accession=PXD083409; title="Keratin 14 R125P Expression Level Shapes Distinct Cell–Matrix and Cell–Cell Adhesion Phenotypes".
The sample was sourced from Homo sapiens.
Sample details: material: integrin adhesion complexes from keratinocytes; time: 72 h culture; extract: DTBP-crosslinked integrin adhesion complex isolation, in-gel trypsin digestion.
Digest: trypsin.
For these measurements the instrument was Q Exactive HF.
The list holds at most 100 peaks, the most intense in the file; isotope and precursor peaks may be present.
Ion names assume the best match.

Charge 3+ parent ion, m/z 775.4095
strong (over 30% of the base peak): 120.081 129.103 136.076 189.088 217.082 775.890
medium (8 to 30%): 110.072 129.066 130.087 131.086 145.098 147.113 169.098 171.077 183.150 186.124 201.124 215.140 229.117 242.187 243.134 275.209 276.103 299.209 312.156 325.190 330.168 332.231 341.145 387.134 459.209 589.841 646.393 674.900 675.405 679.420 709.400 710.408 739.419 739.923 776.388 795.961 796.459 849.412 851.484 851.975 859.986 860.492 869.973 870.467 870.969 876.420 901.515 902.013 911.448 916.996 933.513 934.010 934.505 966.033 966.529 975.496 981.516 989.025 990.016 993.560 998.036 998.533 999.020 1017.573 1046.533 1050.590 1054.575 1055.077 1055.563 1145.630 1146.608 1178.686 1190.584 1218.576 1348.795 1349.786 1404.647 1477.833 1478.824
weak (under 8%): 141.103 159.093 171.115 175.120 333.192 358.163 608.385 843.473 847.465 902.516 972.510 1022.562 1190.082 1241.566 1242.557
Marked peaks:
147.113	y1 +K
332.231	y2 +K(cam)
608.385	y4 +YL
679.420	y5 +A
1050.590	y8 +EEL
1178.686	y9 +K
589.841	y9^2
646.393	y10^2 +L
1348.795	y11 +G
674.900	y11^2
1477.833	y12 +E
739.419	y12^2
795.961	y13^2 +I
859.986	y14^2 +Q
933.513	y15^2 +M(ox)
998.036	y16^2 +E
1054.575	y17^2 +L
217.082	b2 +TD
330.168	b3 +L
459.209	b4 +E
129.103	y1-18
130.087	y1-17
851.484	y14-17^2
901.515	y15-64^2
966.033	y16-64^2
989.025	y16-18^2
312.156	b3-18
189.088	a2
299.209	int. GLK
358.163	int. DLE
136.076	imm. Y
675.405	y11^2 13C
739.923	y12^2 13C
796.459	y13^2 13C
860.492	y14^2 13C
902.013	y15-64^2 13C
902.516	y15-64^2 13C2
934.010	y15^2 13C
934.505	y15^2 13C2
966.529	y16-64^2 13C
998.533	y16^2 13C
1055.077	y17^2 13C
1478.824	y12 13C
Putative peptide: TDLEM(ox)QIEGLKEELAYLK(cam)K, medium, 75%